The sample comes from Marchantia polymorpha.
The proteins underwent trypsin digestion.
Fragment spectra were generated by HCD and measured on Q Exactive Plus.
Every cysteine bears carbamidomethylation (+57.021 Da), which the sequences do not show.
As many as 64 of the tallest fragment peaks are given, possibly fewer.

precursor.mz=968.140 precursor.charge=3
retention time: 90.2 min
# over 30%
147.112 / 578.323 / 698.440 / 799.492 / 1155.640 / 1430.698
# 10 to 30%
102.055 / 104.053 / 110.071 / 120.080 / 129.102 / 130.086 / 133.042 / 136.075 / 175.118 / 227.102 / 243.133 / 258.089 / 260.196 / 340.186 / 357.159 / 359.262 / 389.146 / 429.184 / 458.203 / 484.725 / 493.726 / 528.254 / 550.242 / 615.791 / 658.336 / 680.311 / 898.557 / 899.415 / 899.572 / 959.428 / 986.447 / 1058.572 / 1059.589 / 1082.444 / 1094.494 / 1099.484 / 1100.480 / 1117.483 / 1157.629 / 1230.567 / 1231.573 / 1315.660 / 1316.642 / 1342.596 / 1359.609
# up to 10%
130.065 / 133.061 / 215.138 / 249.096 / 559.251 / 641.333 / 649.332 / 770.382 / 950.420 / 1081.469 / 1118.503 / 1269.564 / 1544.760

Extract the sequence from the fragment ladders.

Precursor m/z 968.140, charge 3+, neutral mass 2901.398 Da.

Start at 19.018 (water plus a proton) and follow the y series from the C-terminus:
y1 147.112: +128.094 = K
y2 260.196: +113.084 = L/I
y3 359.262: +99.066 = V
y(n) 698.440: +339.178 = a gap, not read here
y(n) 799.492: +101.052 = T
y(n) 898.557: +99.065 = V
y(n) 1058.572: +160.015 = C(+57.02)
y(n) 1155.640: +97.068 = P
y(n) 1315.660: +160.020 = C(+57.02)
y(n) 1430.698: +115.038 = D
Subtract the last y ion from the whole peptide (MH+): 1471.71 = a gap, not read here

For the b series, read from the N-terminus and start from a proton (1.007):
b(n) 429.184: +428.177 = a gap, not read here
b(n) 528.254: +99.070 = V
b(n) 641.333: +113.079 = L/I
b(n) 770.382: +129.049 = E
b(n) 899.415: +129.033 = E
b(n) 986.447: +87.032 = S
b(n) 1117.483: +131.036 = M
b(n) 1230.567: +113.084 = L/I
b(n) 1359.609: +129.042 = E

Given the precursor mass, the b ion at 1359.609 and the y ion at 1430.698 break bonds that are 113.11 apart: L/I

So far the sequence reads <gap 428.177>VLEESMLELDCPCVT<gap 339.178>VLK, with masses in place of the unread parts. Each L may be isoleucine.

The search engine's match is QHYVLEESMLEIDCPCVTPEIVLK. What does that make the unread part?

The gap of 428.177 is QHY, calculated 428.181.
The gap of 339.178 is PEI, calculated 339.179.
Whole peptide: calculated 2901.396 Da, measured 2901.398.

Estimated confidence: almost certain
Fragment annotation:
  102.055 immonium E
  104.053 immonium M
  110.071 immonium H
  129.102 y1-H2O
  130.086 y1-NH3
  133.042 immonium C(cam)
  136.075 immonium Y
  147.112 y1
  215.138 internal-LE-CO
  227.102 internal-PE
  243.133 internal-LE
  249.096 b2-NH3
  258.089 internal-CP
  260.196 y2
  340.186 internal-PEI
  357.159 internal-PCV
  359.262 y3
  389.146 internal-IDC
  429.184 b3
  458.203 internal-PCVT
  484.725 b8-H2O²⁺
  493.726 b8²⁺
  528.254 b4
  550.242 b9-H2O²⁺
  559.251 b9²⁺
  578.323 y10²⁺
  615.791 b10²⁺
  641.333 b5
  649.332 y11-H2O²⁺
  658.336 y11²⁺
  680.311 b11²⁺
  698.440 y6
  770.382 b6
  799.492 y7
  898.557 y8
  899.415 b7
  986.447 b8
  1058.572 y9
  1099.484 b9-H2O
  1100.480 b9-NH3
  1117.483 b9
  1155.640 y10
  1230.567 b10
  1231.573 b10 13C
  1315.660 y11
  1342.596 b11-NH3
  1359.609 b11
  1430.698 y12